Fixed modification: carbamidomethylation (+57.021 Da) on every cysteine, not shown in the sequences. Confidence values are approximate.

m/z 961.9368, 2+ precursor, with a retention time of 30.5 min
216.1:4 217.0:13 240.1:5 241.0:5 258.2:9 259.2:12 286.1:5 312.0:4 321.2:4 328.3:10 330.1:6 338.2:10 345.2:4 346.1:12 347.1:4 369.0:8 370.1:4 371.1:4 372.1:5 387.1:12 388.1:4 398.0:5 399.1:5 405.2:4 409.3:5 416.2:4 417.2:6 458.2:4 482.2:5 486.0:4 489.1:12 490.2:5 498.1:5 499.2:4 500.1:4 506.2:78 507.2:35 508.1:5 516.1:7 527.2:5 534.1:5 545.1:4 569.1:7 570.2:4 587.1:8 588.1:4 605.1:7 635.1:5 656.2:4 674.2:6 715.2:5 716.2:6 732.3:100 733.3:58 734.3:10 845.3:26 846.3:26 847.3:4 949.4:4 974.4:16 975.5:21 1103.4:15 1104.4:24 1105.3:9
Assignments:
- 338.2: y2 +YR
- 409.3: y3 +A
- 506.2: y4 +P
- 635.1: y5 +E
- 732.3: y6 +P
- 845.3: y7 +L
- 974.4: y8 +E
- 1103.4: y9 +E
- 405.2: b4
- 534.1: b5 +E
- 605.1: b6 +A
- 949.4: b9 +SQE
- 489.1: y4-NH3
- 715.2: y6-NH3
- 258.2: b3-H2O
- 387.1: b4-H2O
- 516.1: b5-H2O
- 587.1: b6-H2O
- 674.2: b7-H2O
- 490.2: y4-NH3 isotope
- 507.2: y4 isotope
- 588.1: b6-H2O isotope
- 733.3: y6 isotope
Best match: TSSEEASQEELPEPAYR, secure
Formula: C80H123N21O34
Monoisotopic mass: 1921.8541 Da
Matched intensity: 60%
Backbone bonds with an ion: 11 of 16
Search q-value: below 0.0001
Protein: Stage VI sporulation protein D (spoVID, P37963)
Neutral mass: 1921.859 Da
Residues whose order the peaks leave open: T1-E4, S7-Q8, Y16-R17

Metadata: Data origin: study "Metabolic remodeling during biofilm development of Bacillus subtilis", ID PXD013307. Source species: Bacillus subtilis subsp. subtilis NCIB 3610 = ATCC 6051 = DSM 10. Recorded for this sample: strain: NCIB 3610; material: pellicle biofilm cells; time: 28 h. Digestion: trypsin. For these spectra the fragmentation method was HCD. Fragment masses are of low resolution, good to about 0.5 m/z.